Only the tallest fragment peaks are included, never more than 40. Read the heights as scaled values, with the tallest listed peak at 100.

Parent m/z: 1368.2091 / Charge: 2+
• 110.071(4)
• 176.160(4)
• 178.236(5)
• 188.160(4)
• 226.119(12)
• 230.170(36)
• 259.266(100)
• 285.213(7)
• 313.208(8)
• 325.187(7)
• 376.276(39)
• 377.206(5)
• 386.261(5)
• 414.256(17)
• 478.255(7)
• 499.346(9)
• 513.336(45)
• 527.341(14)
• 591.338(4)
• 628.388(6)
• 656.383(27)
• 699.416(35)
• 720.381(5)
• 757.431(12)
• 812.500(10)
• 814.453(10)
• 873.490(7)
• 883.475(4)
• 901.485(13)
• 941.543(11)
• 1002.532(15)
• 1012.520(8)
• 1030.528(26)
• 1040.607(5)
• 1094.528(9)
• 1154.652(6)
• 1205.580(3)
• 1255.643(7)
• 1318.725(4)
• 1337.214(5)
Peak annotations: 376.28 y1 +K(tmt), 513.34 y2 +H, 699.42 y3 +W, 812.50 y4 +I, 941.54 y5 +E, 1040.61 y6 +V, 1154.65 y7 +N, 377.21 b1 +(tmt)-M(ox), 478.26 b2 +T, 591.34 b3 +I, 720.38 b4 +E, 1094.53 b8, 414.26 b2-CH4SO, 527.34 b3-CH4SO, 656.38 b4-CH4SO, 757.43 b5-CH4SO, 814.45 b6-CH4SO, 901.49 b7-CH4SO, 1030.53 b8-CH4SO, 1255.64 b10-CH4SO, 325.19 internal PQV, 110.07 immonium H, 230.17 cleaved tag
Assignment: (tmt)-M(ox)TIETGSEPQVYNVEIWHK(tmt) (confidence 0.99)
Formula: C117[13C]8H193N27[15N]2O37S
Monoisotopic mass: 2734.4042 Da
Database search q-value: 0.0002
Protein's organism: Bacillus subtilis
Neutral mass: 2734.404 Da
Order not shown by the fragments: T5-E8, P9-Y12

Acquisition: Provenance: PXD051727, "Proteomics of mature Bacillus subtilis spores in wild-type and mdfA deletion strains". The origin of the sample is Bacillus subtilis PY79. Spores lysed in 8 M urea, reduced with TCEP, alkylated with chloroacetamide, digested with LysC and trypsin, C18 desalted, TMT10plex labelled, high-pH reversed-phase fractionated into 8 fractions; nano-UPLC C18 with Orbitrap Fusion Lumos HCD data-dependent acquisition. Recorded for this sample: strain: PY79; material: mature spores; extract: high pH reversed-phase peptide fraction; fraction: 4. Proteolysis was carried out with trypsin.